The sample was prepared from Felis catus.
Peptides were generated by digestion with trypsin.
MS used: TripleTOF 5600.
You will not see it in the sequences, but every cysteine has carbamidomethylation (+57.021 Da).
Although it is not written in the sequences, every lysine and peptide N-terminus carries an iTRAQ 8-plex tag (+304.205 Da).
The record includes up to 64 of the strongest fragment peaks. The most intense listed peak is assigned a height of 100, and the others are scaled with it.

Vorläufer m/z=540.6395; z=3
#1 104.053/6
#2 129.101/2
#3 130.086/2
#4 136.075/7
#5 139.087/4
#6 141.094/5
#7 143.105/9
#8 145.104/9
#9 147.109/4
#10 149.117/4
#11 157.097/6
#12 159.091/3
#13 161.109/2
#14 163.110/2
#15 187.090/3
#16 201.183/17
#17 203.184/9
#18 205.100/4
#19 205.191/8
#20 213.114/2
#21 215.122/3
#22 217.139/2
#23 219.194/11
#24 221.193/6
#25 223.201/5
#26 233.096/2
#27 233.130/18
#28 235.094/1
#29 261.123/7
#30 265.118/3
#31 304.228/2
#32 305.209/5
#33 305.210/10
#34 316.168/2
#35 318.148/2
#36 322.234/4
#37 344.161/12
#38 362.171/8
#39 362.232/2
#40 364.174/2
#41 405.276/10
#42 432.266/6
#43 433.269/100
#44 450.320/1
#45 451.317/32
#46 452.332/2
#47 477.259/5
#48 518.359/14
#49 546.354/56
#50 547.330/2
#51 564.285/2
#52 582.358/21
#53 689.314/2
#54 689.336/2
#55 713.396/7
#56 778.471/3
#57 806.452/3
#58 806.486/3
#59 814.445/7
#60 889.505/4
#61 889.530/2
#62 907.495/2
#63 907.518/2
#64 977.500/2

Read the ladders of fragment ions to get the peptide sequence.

Neutral precursor mass: 1618.897 Da, from m/z 540.6395 at charge 3+.

y series (read from the C-terminus; start 19.018, water plus a proton):
y1 451.317: +432.299 = K(+304.21)
y2 582.358: +131.041 = M
y3 713.396: +131.038 = M
y4 814.445: +101.049 = T
y5 977.500: +163.055 = Y
Remaining mass between the last y ion and MH+: 642.40 = an unassigned stretch

b ladder (N-terminus first), start = proton (1.007):
b1 433.269: +432.262 = Q with the terminal +304.21
b2 546.354: +113.085 = L/I
b 907.518: +361.164 = an unassigned stretch
MH+ - H2O - last b ion: 694.38 = an unassigned stretch

b 546.354 plus y 977.500 differs from the neutral mass plus two protons by 97.06 = P

It matches QIPYTMMK, which is 1618.904 Da by calculation. These steps cannot tell L from I.

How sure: high
Fragment matches:
451.317  y1+
582.358  y2+
713.396  y3+
814.445  y4+
977.500  y5+
433.269  b1+
546.354  b2+
907.518  b5+
889.505  b5-H2O+
405.276  a1+
518.359  a2+
205.100  int TM-CO
233.096  int TM
233.130  int PY-CO
261.123  int PY
265.118  int YT
344.161  int PYT-H2O
362.171  int PYT
104.053  imm(M)
136.075  imm(Y)
305.210  whole tag